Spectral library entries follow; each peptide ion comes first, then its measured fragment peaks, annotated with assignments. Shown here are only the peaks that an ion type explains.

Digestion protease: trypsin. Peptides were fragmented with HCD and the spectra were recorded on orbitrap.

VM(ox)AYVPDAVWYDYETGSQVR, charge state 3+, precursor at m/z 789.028
101.071	5	Q immonium
102.055	3	E immonium
136.076	66	Y immonium
158.093	2	y1-NH3
159.092	100	W immonium
175.119	18	y1
183.113	2	b2-CH4SO
185.092	2	int. PD-CO
207.113	2	int. AY-CO
213.087	11	int. PD
216.098	2	int. SQ
219.080	4	int. M(ox)A
235.108	6	int. AY
247.111	19	b2
251.103	5	int. YD-CO
254.149	2	b3-CH4SO
257.162	2	y2-NH3
273.118	3	int. GSQ
274.188	4	y2
279.097	7	int. YD
284.125	16	int. PDA
293.113	3	int. YE
318.149	21	b3
382.144	7	int. M(ox)AY
383.193	11	int. VPDA
417.216	4	b4-CH4SO
453.217	11	a4
465.177	3	int. WYD
481.212	23	b4
489.282	3	y4
516.286	3	b5-CH4SO
546.302	13	y5
552.286	6	a5
569.274	3	int. PDAVW
580.281	16	b5
647.348	23	y6
758.382	3	y7-H2O
776.391	16	y7
792.355	3	b7
863.398	11	b8
922.432	2	y8-NH3
939.454	22	y8
962.462	5	b9
1054.483	32	y9
1217.547	21	y10
1403.632	10	y11
1404.624	11	y11 isotope
Est. probability: 0.99

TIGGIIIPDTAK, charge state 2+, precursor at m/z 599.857
129.103	12	y1-H2O
130.087	6	y1-NH3
143.119	7	int. IG-CO
147.113	14	y1
171.114	3	int. IG
187.145	100	a2
197.129	2	b2-H2O
199.182	3	int. II-CO
200.141	5	y2-H2O
201.125	2	y2-NH3
213.089	4	int. PD
215.140	16	b2
218.151	2	y2
227.176	2	int. II
228.135	17	int. IGG
272.162	2	b3
284.197	2	int. GII
301.190	2	y3-H2O
311.173	2	b4-H2O
314.136	7	int. PDT
319.199	8	y3
329.183	6	b4
341.220	17	int. IGGI
385.174	5	int. PDTA
414.274	2	a5
424.258	1	b5-H2O
434.228	3	y4
442.269	1	b5
513.270	5	y5-H2O
531.280	55	y5
644.364	11	y6
757.449	7	y7
870.535	1	y8
927.558	2	y9
984.579	11	y10
Est. probability: 0.99